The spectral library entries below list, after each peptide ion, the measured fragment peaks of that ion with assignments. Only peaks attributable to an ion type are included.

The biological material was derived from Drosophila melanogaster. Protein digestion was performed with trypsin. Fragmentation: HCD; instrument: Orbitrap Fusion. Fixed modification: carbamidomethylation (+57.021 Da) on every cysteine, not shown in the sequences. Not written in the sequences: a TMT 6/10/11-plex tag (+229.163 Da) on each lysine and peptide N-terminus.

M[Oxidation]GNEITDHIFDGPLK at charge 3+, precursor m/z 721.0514
{110.071, 100%} (imm. H);
{230.170, 59%} (cleaved tag);
{366.177, 5%} (int(DHI));
{376.276, 53%} (y(1));
{489.360, 8%} (y(2));
{586.412, 9%} (y(3));
{613.313, 11%} (b(4)-CH4SO);
{643.434, 47%} (y(4));
{677.312, 18%} (b(4));
{726.398, 6%} (b(5)-CH4SO);
{758.461, 15%} (y(5));
{905.530, 27%} (y(6));
{942.472, 54%} (b(7)-CH4SO);
{1006.469, 28%} (b(7))
How sure: almost certain

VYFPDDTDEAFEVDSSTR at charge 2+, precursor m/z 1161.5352
{112.087, 5%} (imm. R-NH3);
{120.081, 12%} (imm. F);
{136.076, 5%} (imm. Y);
{158.092, 12%} (y(1)-NH3);
{175.118, 26%} (y(1));
{230.170, 100%} (cleaved tag);
{301.243, 41%} (a(1));
{328.113, 5%} (int(PDD));
{329.238, 69%} (b(1));
{429.160, 7%} (int(PDDT));
{450.230, 63%} (y(4));
{464.307, 9%} (a(2));
{492.302, 60%} (b(2));
{544.188, 13%} (int(PDDTD));
{548.234, 7%} (y(5)-NH3);
{611.375, 12%} (a(3));
{639.370, 28%} (b(3));
{664.325, 13%} (y(6));
{851.453, 11%} (b(5));
{966.478, 5%} (b(6));
{1011.474, 10%} (y(9));
{1140.514, 14%} (y(10));
{1182.554, 6%} (b(8));
{1255.544, 6%} (y(11));
{1356.588, 14%} (y(12));
{1357.588, 22%} (y(12) isotope);
{1471.617, 9%} (y(13));
{1472.617, 14%} (y(13) isotope);
{1683.690, 16%} (y(15));
{1684.692, 25%} (y(15) isotope)
How sure: almost certain

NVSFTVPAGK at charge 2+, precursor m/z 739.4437
{120.081, 15%} (imm. F);
{230.170, 84%} (cleaved tag);
{344.213, 32%} (b(1));
{376.276, 24%} (y(1));
{415.287, 18%} (a(2));
{433.296, 9%} (y(2));
{443.281, 17%} (b(2));
{530.314, 18%} (b(3));
{601.387, 100%} (y(4));
{760.422, 18%} (b(5)-H2O);
{778.432, 38%} (b(5));
{859.487, 10%} (b(6)-H2O);
{877.494, 15%} (b(6));
{1035.601, 17%} (y(8))
How sure: almost certain